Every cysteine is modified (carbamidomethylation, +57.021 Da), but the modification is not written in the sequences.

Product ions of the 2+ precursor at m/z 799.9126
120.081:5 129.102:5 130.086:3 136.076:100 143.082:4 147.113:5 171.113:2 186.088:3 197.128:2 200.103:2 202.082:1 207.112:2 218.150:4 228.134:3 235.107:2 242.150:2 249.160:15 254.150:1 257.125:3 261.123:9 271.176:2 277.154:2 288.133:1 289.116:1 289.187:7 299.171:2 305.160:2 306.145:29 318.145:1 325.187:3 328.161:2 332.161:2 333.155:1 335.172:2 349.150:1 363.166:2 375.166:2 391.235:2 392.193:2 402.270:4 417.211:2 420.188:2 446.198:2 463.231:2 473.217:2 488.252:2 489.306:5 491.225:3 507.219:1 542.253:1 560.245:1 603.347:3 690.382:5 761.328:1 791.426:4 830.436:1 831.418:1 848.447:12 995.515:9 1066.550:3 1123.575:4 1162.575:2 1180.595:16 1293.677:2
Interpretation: AAYIGGAFGTSNSLAAK
Probability: 0.99
Modifications: none; Formula: C71H111N19O23; Calculated monoisotopic mass: 1597.8100 Da; Matched intensity: 82%; Backbone bonds with an ion: 15 of 16; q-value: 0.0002; Protein: Nicotinate phosphoribosyltransferase (TDE_0174, Q73RB7); Observed mass: 1597.811 Da; Order taken from the database: none
Peak labels: 136.076 = immonium Y; 306.145 = b3; 1180.595 = y13; 249.160 = int. YI-CO; 848.447 = y9; 995.515 = y10; 289.187 = y3; 129.102 = y1-H2O; 120.081 = immonium F; 690.382 = y7; 489.306 = y5; 147.113 = y1; 1123.575 = y12; 218.150 = y2; 402.270 = y4; 143.082 = b2; 791.426 = y8; 603.347 = y6; 228.134 = int. IGG; 186.088 = int. GGA; 130.086 = y1-NH3; 1066.550 = y11; 1293.677 = y14; 277.154 = int. YI; 235.107 = int. AY; 271.176 = y3-H2O; 299.171 = int. IGGA; 207.112 = int. AY-CO; 171.113 = int. IG; 1162.575 = y13-H2O; 202.082 = int. SN; 333.155 = int. GGAF; 830.436 = y9-H2O; 288.133 = b3-H2O; 831.418 = y9-NH3; 289.116 = int. SNS

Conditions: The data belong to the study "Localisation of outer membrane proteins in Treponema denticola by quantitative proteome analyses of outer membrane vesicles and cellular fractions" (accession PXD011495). The biological material was derived from Treponema denticola ATCC 35405. Recorded for this sample: strain: ATCC 35405. Digestion was done with trypsin. Instrument = Q Exactive.